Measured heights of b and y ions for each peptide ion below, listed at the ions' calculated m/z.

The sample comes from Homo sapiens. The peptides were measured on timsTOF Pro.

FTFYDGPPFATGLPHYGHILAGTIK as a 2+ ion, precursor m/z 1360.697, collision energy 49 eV
260.197 17 y2
361.245 36 y3
396.192 100 b3
418.266 46 y4
489.303 17 y5
602.387 63 y6
674.282 36 b5
715.471 20 y7
1072.615 46 y10

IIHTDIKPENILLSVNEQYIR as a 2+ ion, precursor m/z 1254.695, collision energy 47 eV
364.234 45 b3
580.309 96 b5
693.393 79 b6
821.488 100 b7
918.541 87 b8

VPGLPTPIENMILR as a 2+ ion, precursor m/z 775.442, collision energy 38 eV
197.128 21 b2
254.150 38 b3
288.203 20 y2
367.234 69 b4
401.287 12 y3
464.287 3 b5
532.328 17 y4
565.334 33 b6
646.370 22 y5
775.413 43 y6
888.497 11 y7
904.514 7 b9
985.550 64 y8
1018.557 14 b10
1086.598 8 y9
1183.650 100 y10
1353.756 6 y12
1450.809 7 y13

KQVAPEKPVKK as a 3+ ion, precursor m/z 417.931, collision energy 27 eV
275.208 78 y2
356.229 24 b3
374.276 51 y3
413.263 10 y7++
427.266 55 b4
448.782 39 y8++
471.329 100 y4
489.293 30 b9++
524.319 37 b5
553.340 50 b10++
562.345 44 y10++
599.424 33 y5
653.362 55 b6
728.466 64 y6
825.519 24 y7
896.556 60 y8

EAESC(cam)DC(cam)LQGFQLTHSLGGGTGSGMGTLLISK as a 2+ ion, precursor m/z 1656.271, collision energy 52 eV
347.229 76 y3
460.313 100 y4
731.466 50 y7
965.334 90 b8
1535.810 24 y17

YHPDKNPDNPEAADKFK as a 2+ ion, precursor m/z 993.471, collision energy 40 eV
294.181 62 y2
301.130 74 b2
422.276 68 y3
513.209 27 b4
537.303 38 y4
641.304 100 b5
679.377 87 y6
755.347 32 b6
852.400 54 b7
905.473 41 y8
967.427 27 b8
1019.516 29 y9
1081.470 26 b9
1231.595 67 y11
1307.565 13 b11
1378.602 41 b12
1473.733 40 y13